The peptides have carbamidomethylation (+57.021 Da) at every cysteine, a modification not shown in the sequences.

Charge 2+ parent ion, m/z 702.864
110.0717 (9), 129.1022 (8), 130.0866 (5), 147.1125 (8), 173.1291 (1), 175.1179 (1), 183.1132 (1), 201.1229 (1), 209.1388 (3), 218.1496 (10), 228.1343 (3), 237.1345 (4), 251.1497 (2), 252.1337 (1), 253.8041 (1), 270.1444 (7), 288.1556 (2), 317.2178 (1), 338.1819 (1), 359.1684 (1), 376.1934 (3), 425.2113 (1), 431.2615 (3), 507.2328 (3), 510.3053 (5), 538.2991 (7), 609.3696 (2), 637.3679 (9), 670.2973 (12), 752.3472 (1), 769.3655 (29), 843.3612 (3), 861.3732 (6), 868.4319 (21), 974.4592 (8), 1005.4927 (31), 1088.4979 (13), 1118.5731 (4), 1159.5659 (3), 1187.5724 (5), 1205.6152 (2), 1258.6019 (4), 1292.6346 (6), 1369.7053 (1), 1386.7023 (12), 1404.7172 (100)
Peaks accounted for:
y1 147.1125
y2 218.1496
y3 317.2178
y4 431.2615
b7 861.3732
b8 974.4592
b9 1088.4979
b10 1187.5724
b11 1258.6019
y1-H2O 129.1022
y1-NH3 130.0866
y2-NH3 201.1229
b7-H2O 843.3612
precursor 1404.7172
Peptide call: EMDRDTLINVAK
Reliability: very likely, 90%
Modified residues: none; Elemental formula: C58H101N17O21S; Source protein: Uncharacterized protein (NEMVEDRAFT_v1g160314, A7RLY5); Position in protein: 142-153; Organism: Nematostella vectensis; Observed mass: 1403.713 Da; Order not fixed by the main ion series: E1-L7

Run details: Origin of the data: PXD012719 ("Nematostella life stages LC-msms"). The biological source of the sample is Nematostella vectensis. Proteolysis was carried out with trypsin. Instrument = Q Exactive. The peak lists were processed by MaxQuant, which moves fragments of known charge to their 1+ m/z.